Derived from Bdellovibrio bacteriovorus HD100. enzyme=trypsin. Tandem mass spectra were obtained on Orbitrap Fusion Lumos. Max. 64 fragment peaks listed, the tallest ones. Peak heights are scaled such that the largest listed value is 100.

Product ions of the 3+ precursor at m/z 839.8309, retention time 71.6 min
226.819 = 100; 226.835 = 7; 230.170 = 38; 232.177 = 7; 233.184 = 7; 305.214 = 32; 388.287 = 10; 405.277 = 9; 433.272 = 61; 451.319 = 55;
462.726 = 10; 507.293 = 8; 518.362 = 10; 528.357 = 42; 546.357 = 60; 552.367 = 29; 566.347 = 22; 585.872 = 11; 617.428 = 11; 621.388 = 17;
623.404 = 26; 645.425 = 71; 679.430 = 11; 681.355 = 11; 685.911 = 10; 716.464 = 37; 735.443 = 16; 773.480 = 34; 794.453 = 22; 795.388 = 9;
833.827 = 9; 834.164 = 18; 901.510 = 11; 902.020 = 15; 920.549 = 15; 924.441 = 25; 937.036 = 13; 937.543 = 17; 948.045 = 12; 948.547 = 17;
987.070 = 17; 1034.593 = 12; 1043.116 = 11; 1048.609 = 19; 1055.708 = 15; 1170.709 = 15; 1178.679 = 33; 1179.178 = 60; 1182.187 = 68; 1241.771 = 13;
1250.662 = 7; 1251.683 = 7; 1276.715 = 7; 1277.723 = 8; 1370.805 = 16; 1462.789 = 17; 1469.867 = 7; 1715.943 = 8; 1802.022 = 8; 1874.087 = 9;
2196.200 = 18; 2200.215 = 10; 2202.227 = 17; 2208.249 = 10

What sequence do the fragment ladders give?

Precursor m/z = 839.8309, charge = 3+, neutral mass = 2516.471 Da.

With water plus a proton (19.018) as the starting point, the y ladder from the C-terminus reads:
y1 451.319: +432.301 = K(+304.21)
y2 552.367: +101.048 = T
y3 623.404: +71.037 = A
y4 1055.708: +432.304 = K(+304.21)
y 1241.771: +186.063 = perhaps W, or A + D, or E + G (order unknown)
y 1370.805: +129.034 = E
y 1469.867: +99.062 = V
y 1802.022: +332.155 = a stretch of undetermined residues
Last y ion to MH+: 715.46 = a stretch of undetermined residues

Beginning at a proton (1.007), read the b ions from the N-terminus:
b1 433.272: +432.265 = Q with the terminal +304.21
b2 546.357: +113.085 = L/I
b3 645.425: +99.068 = V
b4 716.464: +71.039 = A
b5 773.480: +57.016 = G
b6 920.549: +147.069 = F
b7 1048.609: +128.060 = Q
b9 1276.715: +228.106 = perhaps D + L/I, or E + V, or M + P (order unknown)
b 1462.789: +186.074 = perhaps W, or A + D, or E + G (order unknown)

That gives (tmtpro)-QLVAGFQVE(186.074 Da)K(tmtpro)ATK(tmtpro); these steps do not settle the rest. I and L are not distinguished.

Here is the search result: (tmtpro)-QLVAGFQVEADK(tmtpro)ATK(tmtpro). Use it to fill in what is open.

186.074: AD, 186.064 by calculation
The whole peptide comes to 2516.478 Da, against 2516.471 measured.

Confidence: very high
Annotation:
305.214: intact tag
405.277: a1
433.272: b1
451.319: y1
518.362: a2
528.357: y4 2+
546.357: b2
552.367: y2
585.872: y5 2+
617.428: a3
621.388: y6 2+
623.404: y3
645.425: b3
685.911: y7 2+
716.464: b4
735.443: y8 2+
773.480: b5
833.827: parent-H2O 3+
834.164: parent-NH3 3+
901.510: y11 2+
920.549: b6
937.036: y12 2+
937.543: y12 2+ 13C
948.045: b12 2+
948.547: b12 2+ 13C
1034.593: y14-NH3 2+
1043.116: y14 2+
1048.609: b7
1055.708: y4
1241.771: y6
1276.715: b9
1277.723: b9 13C
1370.805: y7
1462.789: b11
1469.867: y8
1802.022: y11
Likely co-fragmented peptide: (tmtpro)-MASSNEIEIGDDGVDLDK(tmtpro) [z=3] - b2 507.293, y2 566.347, y3 679.430, b4 681.355, y4 794.453, b6 924.441